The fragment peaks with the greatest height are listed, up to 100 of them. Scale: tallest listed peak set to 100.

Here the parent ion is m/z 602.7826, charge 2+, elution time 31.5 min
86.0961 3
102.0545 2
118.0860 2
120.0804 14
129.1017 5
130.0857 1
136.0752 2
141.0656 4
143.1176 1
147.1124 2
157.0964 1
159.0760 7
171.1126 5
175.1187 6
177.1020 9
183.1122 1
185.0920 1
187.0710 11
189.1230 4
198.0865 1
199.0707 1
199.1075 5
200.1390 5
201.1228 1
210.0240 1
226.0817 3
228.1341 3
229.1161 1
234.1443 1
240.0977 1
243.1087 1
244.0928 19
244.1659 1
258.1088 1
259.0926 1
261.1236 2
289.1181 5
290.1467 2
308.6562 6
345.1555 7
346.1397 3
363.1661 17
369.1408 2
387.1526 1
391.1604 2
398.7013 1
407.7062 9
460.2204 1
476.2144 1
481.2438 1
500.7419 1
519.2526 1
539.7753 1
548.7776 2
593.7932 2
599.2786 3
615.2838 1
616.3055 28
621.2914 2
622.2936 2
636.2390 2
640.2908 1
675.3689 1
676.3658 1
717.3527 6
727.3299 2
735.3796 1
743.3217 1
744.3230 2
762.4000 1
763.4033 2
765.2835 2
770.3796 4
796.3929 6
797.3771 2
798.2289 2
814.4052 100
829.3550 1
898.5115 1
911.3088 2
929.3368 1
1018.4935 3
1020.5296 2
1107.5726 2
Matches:
1. GEGFPTPTNER, probability 0.99
Mods: none
Elemental formula: C51H77N15O19
Explained intensity: 68%
Protein match: Peptide-methionine (R)-S-oxide reductase (KIW84_072686, A0A9D4VLN2)
Residues: 184-194
Protein's organism: Pisum sativum
Residues whose order the peaks leave open: G1-E2, T8-E10
What each peak is:
| m/z | ion |
|---|---|
| 814.4052 | y7 |
| 616.3055 | y5 |
| 244.0928 | b3 |
| 363.1661 | a4 |
| 120.0804 | imm(F) |
| 187.0710 | b2 |
| 407.7062 | y7(2+) |
| 159.0760 | a2 |
| 796.3929 | y7-H2O |
| 308.6562 | y5(2+) |
| 717.3527 | y6 |
| 175.1187 | y1 |
| 171.1126 | int. PT-CO |
| 199.1075 | int. PT |
| 1018.4935 | y9 |
| 599.2786 | y5-NH3 |
| 226.0817 | b3-H2O |
| 797.3771 | y7-NH3 |
| 391.1604 | b4 |
| 102.0545 | imm(E) |
| 481.2438 | y8(2+) |
| 519.2526 | y4 |
| 500.7419 | y9-H2O(2+) |
| 398.7013 | y7-H2O(2+) |
| 640.2908 | int. PTPTNE |

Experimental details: Species: Lathyrus oleraceus. Sample details: material: chloroplast membrane fraction; extract: sucrose gradient membrane fraction, in-gel tryptic digest. Digested with trypsin. The peptides were measured on Orbitrap Eclipse.